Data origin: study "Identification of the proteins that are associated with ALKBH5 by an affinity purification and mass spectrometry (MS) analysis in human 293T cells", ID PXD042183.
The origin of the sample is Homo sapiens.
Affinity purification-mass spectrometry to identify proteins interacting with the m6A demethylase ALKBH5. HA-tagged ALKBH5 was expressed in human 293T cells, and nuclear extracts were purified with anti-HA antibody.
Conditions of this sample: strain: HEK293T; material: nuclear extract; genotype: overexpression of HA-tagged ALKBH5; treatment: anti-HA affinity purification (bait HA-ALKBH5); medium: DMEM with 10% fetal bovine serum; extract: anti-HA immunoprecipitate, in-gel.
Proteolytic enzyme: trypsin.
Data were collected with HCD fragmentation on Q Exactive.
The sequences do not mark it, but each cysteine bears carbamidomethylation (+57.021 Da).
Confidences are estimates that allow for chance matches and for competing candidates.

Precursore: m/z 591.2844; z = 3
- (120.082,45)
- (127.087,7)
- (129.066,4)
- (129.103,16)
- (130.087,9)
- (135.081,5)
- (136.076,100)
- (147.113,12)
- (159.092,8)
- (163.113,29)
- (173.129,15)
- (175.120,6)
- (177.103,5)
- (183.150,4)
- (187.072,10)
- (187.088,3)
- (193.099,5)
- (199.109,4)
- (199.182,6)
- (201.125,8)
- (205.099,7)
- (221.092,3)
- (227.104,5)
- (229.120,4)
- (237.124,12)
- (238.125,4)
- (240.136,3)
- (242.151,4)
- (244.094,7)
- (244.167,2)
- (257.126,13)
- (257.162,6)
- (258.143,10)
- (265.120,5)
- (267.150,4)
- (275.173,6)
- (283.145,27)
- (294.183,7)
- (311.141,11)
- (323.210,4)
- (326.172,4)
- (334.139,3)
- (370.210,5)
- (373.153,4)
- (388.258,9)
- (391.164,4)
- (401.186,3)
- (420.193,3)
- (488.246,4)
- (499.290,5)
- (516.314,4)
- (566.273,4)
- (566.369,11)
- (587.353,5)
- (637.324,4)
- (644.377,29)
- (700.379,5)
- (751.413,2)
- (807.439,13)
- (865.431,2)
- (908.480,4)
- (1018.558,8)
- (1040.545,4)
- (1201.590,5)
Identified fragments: imm. F (120.082) | internal GA (129.066) | y(1)-H2O (129.103) | y(1)-NH3 (130.087) | imm. Y (136.076) | y(1) (147.113) | internal FG-CO (177.103) | internal GE (187.072) | internal GY-CO (193.099) | internal FG (205.099) | internal GY (221.092) | internal YT-CO (237.124) | internal QL (242.151) | internal GEG (244.094) | internal GAQ (257.126) | y(2)-H2O (257.162) | y(2)-NH3 (258.143) | internal YT (265.120) | y(2) (275.173) | a(2) (283.145) | y(5)^2 (294.183) | b(2) (311.141) | internal FGE (334.139) | internal QLQ (370.210) | y(3) (388.258) | internal FGEG (391.164) | internal YGAQ (420.193) | y(4)-NH3 (499.290) | y(4) (516.314) | y(5) (587.353) | y(6) (644.377) | y(7) (807.439) | y(8) (908.480)
Putative peptide: YFFGEGYTYGAQLQK
Confidence: confident, 99%
Modified residues: none | Elemental formula: C85H114N18O24 | Bond coverage: 9 of 14 | From protein: RNA demethylase ALKBH5 (ALKBH5, Q6P6C2) | Protein positions: 133-147 | Observed mass: 1770.831 Da